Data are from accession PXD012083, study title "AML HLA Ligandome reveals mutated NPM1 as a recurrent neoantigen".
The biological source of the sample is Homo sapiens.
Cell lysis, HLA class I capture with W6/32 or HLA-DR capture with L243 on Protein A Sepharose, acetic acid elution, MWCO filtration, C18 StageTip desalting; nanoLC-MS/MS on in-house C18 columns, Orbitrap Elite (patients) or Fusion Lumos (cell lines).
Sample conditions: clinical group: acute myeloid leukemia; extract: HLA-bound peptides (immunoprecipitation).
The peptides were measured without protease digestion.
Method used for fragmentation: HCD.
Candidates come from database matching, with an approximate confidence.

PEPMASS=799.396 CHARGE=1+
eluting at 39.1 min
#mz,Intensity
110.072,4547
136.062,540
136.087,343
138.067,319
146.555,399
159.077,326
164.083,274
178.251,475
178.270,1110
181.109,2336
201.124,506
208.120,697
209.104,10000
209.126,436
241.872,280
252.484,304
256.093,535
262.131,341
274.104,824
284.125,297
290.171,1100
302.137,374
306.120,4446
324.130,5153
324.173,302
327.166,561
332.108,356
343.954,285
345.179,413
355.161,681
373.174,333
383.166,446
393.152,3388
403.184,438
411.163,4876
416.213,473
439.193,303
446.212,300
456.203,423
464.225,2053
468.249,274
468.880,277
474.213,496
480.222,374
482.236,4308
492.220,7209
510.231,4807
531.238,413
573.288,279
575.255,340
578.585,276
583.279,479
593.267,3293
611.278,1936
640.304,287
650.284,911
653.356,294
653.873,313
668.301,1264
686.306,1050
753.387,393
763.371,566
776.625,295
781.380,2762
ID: HADSVTGL, 0.99
Mods: none
Matched intensity: 75%
Backbone bonds with an ion: 6 of 7
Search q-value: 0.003
Organism: Homo sapiens
Precursor neutral mass: 798.389 Da
Residues whose order the peaks leave open: H1-A2
Assigned peaks: 290.171 is y_3, 209.104 is b_2, 324.130 is b_3, 411.163 is b_4, 510.231 is b_5, 611.278 is b_6, 668.301 is b_7, 573.288 is y_6-H2O, 393.152 is b_4-H2O, 492.220 is b_5-H2O, 593.267 is b_6-H2O, 650.284 is b_7-H2O, 181.109 is a_2, 383.166 is a_4, 482.236 is a_5, 640.304 is a_7, 781.380 is precursor-H2O, 159.077 is internal TG, 201.124 is internal VT, 256.093 is internal ADS-H2O, 274.104 is internal ADS, 284.125 is internal DSV-H2O, 302.137 is internal DSV, 345.179 is internal SVTG, 373.174 is internal ADSV, 403.184 is internal DSVT, 110.072 is imm H